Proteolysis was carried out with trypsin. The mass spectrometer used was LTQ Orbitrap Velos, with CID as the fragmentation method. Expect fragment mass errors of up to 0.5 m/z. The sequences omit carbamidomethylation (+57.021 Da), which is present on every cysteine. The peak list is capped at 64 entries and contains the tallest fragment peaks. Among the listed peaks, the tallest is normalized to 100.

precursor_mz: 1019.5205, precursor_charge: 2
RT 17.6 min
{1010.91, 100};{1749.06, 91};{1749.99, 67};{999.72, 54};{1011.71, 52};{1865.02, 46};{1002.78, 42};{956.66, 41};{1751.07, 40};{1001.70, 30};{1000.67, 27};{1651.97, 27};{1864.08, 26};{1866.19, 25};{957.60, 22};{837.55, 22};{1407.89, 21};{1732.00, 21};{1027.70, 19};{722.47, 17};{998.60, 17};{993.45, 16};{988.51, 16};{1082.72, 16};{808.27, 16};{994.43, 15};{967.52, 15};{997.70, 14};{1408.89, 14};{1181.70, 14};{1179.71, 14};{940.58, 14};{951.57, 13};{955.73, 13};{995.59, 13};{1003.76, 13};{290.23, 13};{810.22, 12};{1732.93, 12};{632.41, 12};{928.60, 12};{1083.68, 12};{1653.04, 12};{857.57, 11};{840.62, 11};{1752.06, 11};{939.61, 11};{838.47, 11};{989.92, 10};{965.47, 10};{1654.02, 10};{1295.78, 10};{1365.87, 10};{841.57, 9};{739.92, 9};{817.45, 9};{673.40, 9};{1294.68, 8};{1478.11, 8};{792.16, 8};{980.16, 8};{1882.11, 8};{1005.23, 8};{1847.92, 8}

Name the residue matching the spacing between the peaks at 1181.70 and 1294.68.
It works out to 112.98, which fits leucine or isoleucine (L/I) (residue mass 113.08).

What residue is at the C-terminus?
Arginine (R).

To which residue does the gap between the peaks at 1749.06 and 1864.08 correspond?
The observed gap, 115.02, agrees with the residue mass of aspartate (D), 115.03.

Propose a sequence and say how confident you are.
RTEASQALVAPPANAVGDDR
Probability: 99%
Alternatives: none

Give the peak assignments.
{"y2": 290.23, "y6": 632.41, "y8": 817.45, "y11": 1082.72, "y12": 1181.70, "y13": 1294.68, "y14": 1365.87, "y17": 1651.97, "y19": 1882.11, "b6": 673.40, "b8": 857.57, "b9": 956.66, "b10": 1027.70, "b18": 1749.06, "b19": 1864.08, "y19-NH3": 1865.02, "b8-NH3": 840.62, "b9-NH3": 939.61, "b18-NH3": 1732.00, "a9": 928.60, "a10": 999.72, "precursor-H2O++": 1010.91, "b9 isotope": 957.60, "y11 isotope": 1083.68, "y17 isotope": 1653.04, "b18-NH3 isotope": 1732.93, "b18 isotope": 1749.99, "y19-NH3 isotope": 1866.19}

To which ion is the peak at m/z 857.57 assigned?
The peak at m/z 857.57 belongs to b8, i.e. the first 8 residues (RTEASQAL), charge 1+.

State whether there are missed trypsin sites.
1 found, after R1.

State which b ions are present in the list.
b6, b8, b9, b10, b18 and b19.

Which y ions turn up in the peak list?
y2, y6, y8, y11, y12, y13, y14, y17 and y19.